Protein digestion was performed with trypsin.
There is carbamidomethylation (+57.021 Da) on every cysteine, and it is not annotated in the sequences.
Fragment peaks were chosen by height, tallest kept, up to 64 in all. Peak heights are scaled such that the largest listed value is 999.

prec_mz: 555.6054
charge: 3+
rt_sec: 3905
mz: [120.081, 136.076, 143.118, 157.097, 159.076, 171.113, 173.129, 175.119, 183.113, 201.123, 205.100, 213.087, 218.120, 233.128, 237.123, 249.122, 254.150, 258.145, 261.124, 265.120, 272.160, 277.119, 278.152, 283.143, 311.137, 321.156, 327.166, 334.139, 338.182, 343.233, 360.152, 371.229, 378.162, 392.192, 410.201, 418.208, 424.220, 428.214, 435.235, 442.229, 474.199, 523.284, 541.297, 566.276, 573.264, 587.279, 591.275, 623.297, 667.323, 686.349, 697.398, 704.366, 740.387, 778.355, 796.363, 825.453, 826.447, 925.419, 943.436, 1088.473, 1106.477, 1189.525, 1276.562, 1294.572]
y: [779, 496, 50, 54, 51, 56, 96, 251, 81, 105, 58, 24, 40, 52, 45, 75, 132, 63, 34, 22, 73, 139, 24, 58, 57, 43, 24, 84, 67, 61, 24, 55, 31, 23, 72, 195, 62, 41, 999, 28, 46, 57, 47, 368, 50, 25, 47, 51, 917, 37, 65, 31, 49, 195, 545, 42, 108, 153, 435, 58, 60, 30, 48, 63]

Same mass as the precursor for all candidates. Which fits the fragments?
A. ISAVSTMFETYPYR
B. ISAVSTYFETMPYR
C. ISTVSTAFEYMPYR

It is B, ISAVSTYFETMPYR. Matches (b and y ions) = 9 for A, 12 for B and 6 for C.

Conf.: 99%
Peak labels: 175.12 y1 | 338.18 y2 | 435.24 y3 | 218.12 y3(2+) | 566.28 y4 | 667.32 y5 | 796.36 y6 | 943.44 y7 | 1294.57 y10 | 201.12 b2 | 272.16 b3 | 371.23 b4 | 321.16 y2-NH3 | 418.21 y3-NH3 | 778.36 y6-H2O | 925.42 y7-H2O | 1088.47 y8-H2O | 1189.53 y9-H2O | 1276.56 y10-H2O | 183.11 b2-H2O | 254.15 b3-H2O | 541.30 b6-H2O | 704.37 b7-H2O | 173.13 a2 | 343.23 a4 | 143.12 int. AV-CO | 159.08 int. SA | 171.11 int. AV | 233.13 int. PY-CO | 237.12 int. TY-CO | 249.12 int. FE-CO | 258.15 int. SAV | 261.12 int. PY | 265.12 int. TY | 277.12 int. FE | 283.14 int. YF-CO | 311.14 int. YF | 120.08 F immonium | 136.08 Y immonium